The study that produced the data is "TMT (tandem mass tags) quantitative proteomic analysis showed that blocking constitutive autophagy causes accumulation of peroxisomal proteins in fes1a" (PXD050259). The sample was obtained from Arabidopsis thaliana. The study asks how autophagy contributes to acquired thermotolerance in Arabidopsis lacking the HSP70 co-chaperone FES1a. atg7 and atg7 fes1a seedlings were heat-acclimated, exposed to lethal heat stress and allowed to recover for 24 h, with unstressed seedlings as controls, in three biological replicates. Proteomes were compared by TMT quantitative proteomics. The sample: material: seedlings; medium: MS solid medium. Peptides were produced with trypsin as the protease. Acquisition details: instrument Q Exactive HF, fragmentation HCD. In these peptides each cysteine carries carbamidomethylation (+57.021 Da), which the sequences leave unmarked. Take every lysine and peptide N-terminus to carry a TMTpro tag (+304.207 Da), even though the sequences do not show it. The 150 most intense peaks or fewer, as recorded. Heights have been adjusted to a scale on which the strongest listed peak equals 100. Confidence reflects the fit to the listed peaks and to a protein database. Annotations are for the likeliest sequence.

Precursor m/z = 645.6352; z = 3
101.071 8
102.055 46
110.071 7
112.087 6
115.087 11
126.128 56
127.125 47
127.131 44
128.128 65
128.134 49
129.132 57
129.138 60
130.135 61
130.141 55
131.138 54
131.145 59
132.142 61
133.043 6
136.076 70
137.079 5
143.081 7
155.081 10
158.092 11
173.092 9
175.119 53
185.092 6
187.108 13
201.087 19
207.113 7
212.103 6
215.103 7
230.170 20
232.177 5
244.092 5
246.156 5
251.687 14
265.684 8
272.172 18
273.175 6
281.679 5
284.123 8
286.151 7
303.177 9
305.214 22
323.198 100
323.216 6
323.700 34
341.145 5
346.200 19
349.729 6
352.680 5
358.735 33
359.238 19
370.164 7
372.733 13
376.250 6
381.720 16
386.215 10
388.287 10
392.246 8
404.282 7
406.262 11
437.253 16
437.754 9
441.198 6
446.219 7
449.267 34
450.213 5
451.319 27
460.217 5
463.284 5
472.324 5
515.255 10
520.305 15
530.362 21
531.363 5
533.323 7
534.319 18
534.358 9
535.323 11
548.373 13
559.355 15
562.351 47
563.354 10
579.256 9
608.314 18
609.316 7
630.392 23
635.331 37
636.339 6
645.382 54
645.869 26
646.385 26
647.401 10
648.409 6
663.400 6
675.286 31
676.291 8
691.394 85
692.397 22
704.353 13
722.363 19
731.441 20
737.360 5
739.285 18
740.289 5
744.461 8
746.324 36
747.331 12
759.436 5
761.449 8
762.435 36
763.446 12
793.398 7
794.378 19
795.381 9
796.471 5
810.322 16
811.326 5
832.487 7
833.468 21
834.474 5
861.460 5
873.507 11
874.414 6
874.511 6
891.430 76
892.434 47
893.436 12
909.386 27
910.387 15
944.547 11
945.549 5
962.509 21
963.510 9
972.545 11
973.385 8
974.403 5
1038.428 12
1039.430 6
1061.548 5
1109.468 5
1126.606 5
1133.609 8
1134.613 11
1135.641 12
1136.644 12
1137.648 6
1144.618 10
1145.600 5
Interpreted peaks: b4 = 691.394, immonium Y = 136.076, reporter ion = 128.128, reporter ion = 132.142, reporter ion = 130.135, reporter ion = 129.138, reporter ion = 131.145, reporter ion = 129.132, reporter ion = 126.128, reporter ion = 130.141, reporter ion = 131.138, y1 = 175.119, reporter ion = 128.134, reporter ion = 127.125, b3 = 562.351, immonium E = 102.055, reporter ion = 127.131, y6-CH4SO = 746.324, b5 = 762.435, b2 = 449.267, y5-CH4SO = 675.286, y7-CH4SO = 909.386, cleaved tag = 305.214, b4 iso1 = 692.397, b6 = 833.468, b7 = 962.509, y5 = 739.285, y6 = 810.322, y7-CH4SO iso1 = 910.387, y8-CH4SO = 1038.428, y6-CH4SO iso1 = 747.331, y1-NH3 = 158.092, y4-CH4SO = 515.255, b3 iso1 = 563.354, y3-CH4SO = 386.215, a3 = 534.358, y4 = 579.256, b7 iso1 = 963.510, y2 = 303.177, y7 = 973.385, immonium Q = 101.071, b1 = 392.246, y5-CH4SO iso1 = 676.291, y2-NH3 = 286.151, immonium R-NH3 = 112.087, a4 = 663.400, immonium C(cam) = 133.043, y8-CH4SO iso1 = 1039.430, b6 iso1 = 834.474, y6 iso1 = 811.326, y9-CH4SO = 1109.468, y5 iso1 = 740.289, y3 = 450.213, immonium Y iso1 = 137.079
First choice: SGIEAAEYACEM(+15.99)QR - very strong
Mods: oxidation on M12
Matched intensity: 53%
Bonds covered: 13 of 13
Observed mass: 1933.884 Da
Order not fixed by the main ion series: none